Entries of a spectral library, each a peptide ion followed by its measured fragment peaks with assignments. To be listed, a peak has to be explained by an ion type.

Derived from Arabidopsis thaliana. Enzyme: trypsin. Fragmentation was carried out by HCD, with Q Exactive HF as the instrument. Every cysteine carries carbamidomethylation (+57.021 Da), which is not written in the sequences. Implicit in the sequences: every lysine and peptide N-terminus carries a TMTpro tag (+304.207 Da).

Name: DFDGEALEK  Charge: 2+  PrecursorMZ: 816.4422
258.108,0.03 = GEA internal
305.214,0.33 = whole tag
420.241,0.70 = b(1)
451.320,0.67 = y(1)
539.315,0.09 = a(2)
562.345,0.04 = y(2)-H2O
567.309,0.19 = b(2)
580.362,0.32 = y(2)
682.336,1.00 = b(3)
693.446,0.18 = y(3)
739.356,0.07 = b(4)
747.455,0.08 = y(4)-NH3
764.483,0.19 = y(4)
807.431,0.06 = precursor-H2O++
840.405,0.07 = a(5)
868.399,0.23 = b(5)
893.523,0.05 = y(5)
911.444,0.08 = a(6)
932.537,0.03 = y(6)-H2O
939.436,0.25 = b(6)
950.546,0.71 = y(6)
1024.530,0.05 = a(7)
1048.542,0.04 = y(7)-NH3
1052.519,0.15 = b(7)
1065.572,0.21 = y(7)
1181.562,0.14 = b(8)
1194.641,0.03 = y(8)-H2O
1212.641,0.14 = y(8)
Conf.: 0.99

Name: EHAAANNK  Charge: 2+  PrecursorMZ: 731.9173
110.072,0.08 = immonium H
209.103,0.10 = HA internal
280.140,0.04 = HAA internal
305.214,0.36 = whole tag
351.177,0.05 = HAAA internal
406.262,0.24 = a(1)
434.257,1.00 = b(1)
451.320,0.33 = y(1)
515.293,0.11 = y(7)++
543.321,0.29 = a(2)
565.363,0.30 = y(2)
571.316,0.77 = b(2)
614.358,0.23 = a(3)
642.353,0.81 = b(3)
662.383,0.06 = y(3)-NH3
679.406,0.38 = y(3)
685.394,0.10 = a(4)
713.390,0.73 = b(4)
722.911,0.11 = precursor-H2O++
723.404,0.20 = precursor-NH3++
750.442,0.52 = y(4)
756.432,0.06 = a(5)
784.427,0.40 = b(5)
804.452,0.06 = y(5)-NH3
821.480,0.62 = y(5)
870.472,0.05 = a(6)
875.482,0.07 = y(6)-NH3
892.517,0.44 = y(6)
898.470,0.34 = b(6)
1012.514,0.24 = b(7)
1029.577,0.39 = y(7)
Conf.: 0.99

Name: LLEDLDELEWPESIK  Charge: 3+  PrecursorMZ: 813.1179
102.055,0.17 = immonium E
159.092,0.82 = immonium W
173.129,0.04 = SI-CO internal
199.108,0.20 = PE-CO internal
201.123,0.07 = SI internal
215.139,0.05 = LE-CO internal
227.103,0.22 = PE internal
229.118,0.08 = DL internal
243.134,0.11 = LE internal
245.077,0.19 = ED internal
296.123,0.08 = PES-H2O internal
305.214,0.15 = whole tag
314.134,0.10 = PES internal
344.145,0.05 = DLD internal
358.162,0.05 = LED internal
390.303,0.05 = a(1)
418.298,0.29 = b(1)
430.263,0.05 = y(5)-H2O++
439.270,0.14 = y(5)++
451.320,1.00 = y(1)
531.383,0.23 = b(2)
564.404,0.21 = y(2)
651.436,0.44 = y(3)
660.425,0.22 = b(3)
762.472,0.04 = y(4)-H2O
775.451,0.50 = b(4)
780.479,0.14 = y(4)
877.531,0.67 = y(5)
888.536,0.21 = b(5)
1003.561,0.34 = b(6)
1132.605,0.43 = b(7)
1374.730,0.21 = b(9)
Conf.: 0.99

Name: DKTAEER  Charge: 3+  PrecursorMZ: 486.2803
102.056,0.08 = immonium E
112.087,0.16 = immonium R-NH3
158.093,0.21 = y(1)-NH3
175.119,1.00 = y(1)
287.135,0.06 = y(2)-NH3
304.161,0.75 = y(2)
305.214,0.16 = whole tag
420.241,0.14 = b(1)
426.775,0.07 = b(2)++
477.299,0.09 = b(3)++
504.242,0.06 = y(4)
512.818,0.10 = b(4)++
519.299,0.11 = y(6)++
577.340,0.17 = b(5)++
Conf.: 0.99

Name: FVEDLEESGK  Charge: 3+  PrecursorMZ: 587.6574
102.056,0.56 = immonium E
120.081,0.26 = immonium F
305.215,0.24 = whole tag
451.320,0.40 = y(1)
452.284,0.30 = b(1)
508.342,0.40 = y(2)
551.352,0.28 = b(2)
595.374,0.33 = y(3)
680.394,0.16 = b(3)
724.417,0.11 = y(4)
795.421,1.00 = b(4)
908.504,0.16 = b(5)
1037.552,0.07 = b(6)
Conf.: 0.99